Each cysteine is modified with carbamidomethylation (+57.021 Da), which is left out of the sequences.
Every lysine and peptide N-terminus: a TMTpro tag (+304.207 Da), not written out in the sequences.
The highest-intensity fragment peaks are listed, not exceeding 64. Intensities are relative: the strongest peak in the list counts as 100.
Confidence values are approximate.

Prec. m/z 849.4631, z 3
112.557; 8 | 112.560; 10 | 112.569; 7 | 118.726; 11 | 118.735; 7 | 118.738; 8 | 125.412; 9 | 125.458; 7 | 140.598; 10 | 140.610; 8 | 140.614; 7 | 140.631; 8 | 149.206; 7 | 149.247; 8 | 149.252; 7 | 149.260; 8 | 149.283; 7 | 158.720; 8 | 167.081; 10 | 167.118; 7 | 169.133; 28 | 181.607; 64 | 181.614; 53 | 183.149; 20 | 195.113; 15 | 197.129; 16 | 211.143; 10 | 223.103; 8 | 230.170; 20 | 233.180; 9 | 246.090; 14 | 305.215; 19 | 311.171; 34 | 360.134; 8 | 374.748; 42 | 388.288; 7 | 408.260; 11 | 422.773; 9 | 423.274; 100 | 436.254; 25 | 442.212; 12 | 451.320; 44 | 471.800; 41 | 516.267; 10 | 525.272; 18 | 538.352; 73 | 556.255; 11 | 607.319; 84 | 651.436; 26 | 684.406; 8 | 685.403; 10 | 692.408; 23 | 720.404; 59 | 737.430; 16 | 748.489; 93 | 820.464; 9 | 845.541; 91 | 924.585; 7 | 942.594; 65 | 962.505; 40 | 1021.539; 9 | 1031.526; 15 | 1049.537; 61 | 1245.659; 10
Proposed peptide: MGNLQNSPVNMNPPPLSK (very high)
Modified residues: only the fixed ones; Elemental formula: C98[13C]14H186N26[15N]4O32S2; Calculated mass: 2545.3642 Da; Error: +1.3 ppm; Protein match: Nuclear receptor coactivator 2 (NCOA2, Q15596); Position in protein: 559-576
Ion assignments:
m/z 167.118: PP-CO internal
m/z 169.133: PV-CO internal
m/z 183.149: PL-CO internal
m/z 195.113: PP internal
m/z 197.129: PV internal
m/z 211.143: PL internal
m/z 246.090: NM internal
m/z 305.215: tag ion
m/z 311.171: PVN internal
m/z 360.134: NMN internal
m/z 374.748: y4++
m/z 408.260: a1
m/z 423.274: y5++
m/z 436.254: b1
m/z 442.212: PVNM internal
m/z 451.320: y1
m/z 471.800: y6++
m/z 538.352: y2
m/z 556.255: PVNMN internal
m/z 607.319: b3
m/z 651.436: y3
m/z 692.408: a4
m/z 720.404: b4
m/z 748.489: y4
m/z 845.541: y5
m/z 924.585: y6-H2O
m/z 942.594: y6
m/z 962.505: b6
m/z 1021.539: a7
m/z 1031.526: b7-H2O
m/z 1049.537: b7
m/z 1245.659: b9

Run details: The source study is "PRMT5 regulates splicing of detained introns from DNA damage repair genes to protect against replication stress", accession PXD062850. The analysed material came from Homo sapiens. Conditions of this sample: material: Merkel cell carcinoma cells. Digest: trypsin. Fragment spectra were generated by HCD and measured on Orbitrap Eclipse.